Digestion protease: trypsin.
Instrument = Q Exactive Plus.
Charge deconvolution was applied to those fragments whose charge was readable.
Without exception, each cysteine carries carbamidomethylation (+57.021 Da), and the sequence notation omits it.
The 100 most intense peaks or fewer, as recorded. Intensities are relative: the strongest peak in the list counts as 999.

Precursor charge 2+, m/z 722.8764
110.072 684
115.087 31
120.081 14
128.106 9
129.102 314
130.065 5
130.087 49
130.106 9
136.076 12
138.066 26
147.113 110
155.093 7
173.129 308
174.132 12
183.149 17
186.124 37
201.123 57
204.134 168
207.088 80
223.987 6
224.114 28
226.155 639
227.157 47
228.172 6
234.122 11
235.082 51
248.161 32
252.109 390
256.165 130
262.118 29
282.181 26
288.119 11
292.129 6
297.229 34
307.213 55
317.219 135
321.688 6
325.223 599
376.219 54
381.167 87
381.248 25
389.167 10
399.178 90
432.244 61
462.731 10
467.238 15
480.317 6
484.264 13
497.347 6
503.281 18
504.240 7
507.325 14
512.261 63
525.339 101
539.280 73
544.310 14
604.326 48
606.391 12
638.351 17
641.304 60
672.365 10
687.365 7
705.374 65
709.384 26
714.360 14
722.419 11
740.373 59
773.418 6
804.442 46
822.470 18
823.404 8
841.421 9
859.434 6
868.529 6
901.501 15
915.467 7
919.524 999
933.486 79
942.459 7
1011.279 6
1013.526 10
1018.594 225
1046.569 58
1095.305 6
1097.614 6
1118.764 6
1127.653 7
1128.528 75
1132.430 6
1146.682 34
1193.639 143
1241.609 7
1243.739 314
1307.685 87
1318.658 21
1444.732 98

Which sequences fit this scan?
{"HNFIEVTTADLGK": "confident, 99%"}

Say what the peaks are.
110.072 = imm H | 120.081 = imm F | 129.102 = y1-H2O | 130.087 = y1-NH3 | 130.106 = y1-H2O+i | 147.113 = y1 | 186.124 = y2-H2O | 204.134 = y2 | 224.114 = a2 | 235.082 = b2-NH3 | 252.109 = b2 | 288.119 = int(TAD) | 317.219 = y3 | 381.167 = b3-H2O | 389.167 = int(TTAD) | 399.178 = b3 | 432.244 = y4 | 462.731 = b8-H2O^2 | 484.264 = a4 | 503.281 = y5 | 512.261 = b4 | 604.326 = y6 | 641.304 = b5 | 687.365 = y7-H2O | 705.374 = y7 | 714.360 = precursor-NH3^2 | 740.373 = b6 | 804.442 = y8 | 823.404 = b7-H2O | 841.421 = b7 | 915.467 = y9-H2O | 933.486 = y9 | 942.459 = b8 | 1046.569 = y10 | 1128.528 = b10 | 1193.639 = y11 | 1241.609 = b11 | 1307.685 = y12 | 1444.732 = precursor

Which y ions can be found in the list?
y1, y2, y3, y4, y5, y6, y7, y8, y9, y10, y11 and y12.

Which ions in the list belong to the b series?
b2, b3, b4, b5, b6, b7, b8, b10 and b11.